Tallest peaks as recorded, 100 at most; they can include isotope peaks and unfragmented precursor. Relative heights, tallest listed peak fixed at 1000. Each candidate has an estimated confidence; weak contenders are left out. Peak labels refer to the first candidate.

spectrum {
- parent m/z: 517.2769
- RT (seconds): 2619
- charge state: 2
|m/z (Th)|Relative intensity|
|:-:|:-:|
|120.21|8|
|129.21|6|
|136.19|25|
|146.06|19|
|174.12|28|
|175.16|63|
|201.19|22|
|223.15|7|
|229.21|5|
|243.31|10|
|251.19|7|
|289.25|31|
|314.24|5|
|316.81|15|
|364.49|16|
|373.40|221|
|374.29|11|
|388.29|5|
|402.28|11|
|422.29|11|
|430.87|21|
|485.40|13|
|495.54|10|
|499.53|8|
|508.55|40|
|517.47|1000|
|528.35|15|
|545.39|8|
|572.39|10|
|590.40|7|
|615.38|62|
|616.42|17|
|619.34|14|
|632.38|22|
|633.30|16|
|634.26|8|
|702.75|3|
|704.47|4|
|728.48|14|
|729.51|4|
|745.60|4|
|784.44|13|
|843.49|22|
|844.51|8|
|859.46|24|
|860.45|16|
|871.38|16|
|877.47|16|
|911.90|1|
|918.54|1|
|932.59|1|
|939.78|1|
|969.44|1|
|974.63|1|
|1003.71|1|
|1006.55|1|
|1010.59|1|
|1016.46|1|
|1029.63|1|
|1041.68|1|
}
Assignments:
mz,ion
146.06,a1
174.12,b1
175.16,y1
316.81,y5 2+
373.40,y6 2+ or b6 2+
402.28,b3
430.87,y7 2+
508.55,precursor-H2O 2+
528.35,y4-NH3
545.39,y4
615.38,y5-NH3
616.42,y5-NH3 isotope
632.38,y5
843.49,y7-NH3
844.51,y7-NH3 isotope
859.46,b7
860.45,b7 isotope
Ranked matches:
* (ac)-MDISKKNR, 99%
Mods: acetylation on the N-terminus | Elemental formula: C42H76N14O14S | Explained intensity: 32% | Bond coverage: 4 of 7 | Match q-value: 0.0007 | Protein match: Isoform 3 of Myomesin-3 (MYOM3, Q5VTT5-3) | Location: 1-8 | Organism: Homo sapiens | Order not fixed by the main ion series: D2-I3, K5-N7

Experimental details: The sample comes from Homo sapiens. Conditions of this sample: strain: MDA-MB-231; material: cell lysate; treatment: plated on fibrillar type I collagen; time: 90 min on collagen; extract: anti-GFP immunoprecipitation (GFP-Trap), on-bead digest. Protease for the digest: trypsin. Which instrument and fragmentation? Orbitrap Fusion and HCD. Fragment m/z values are accurate only to about 0.5.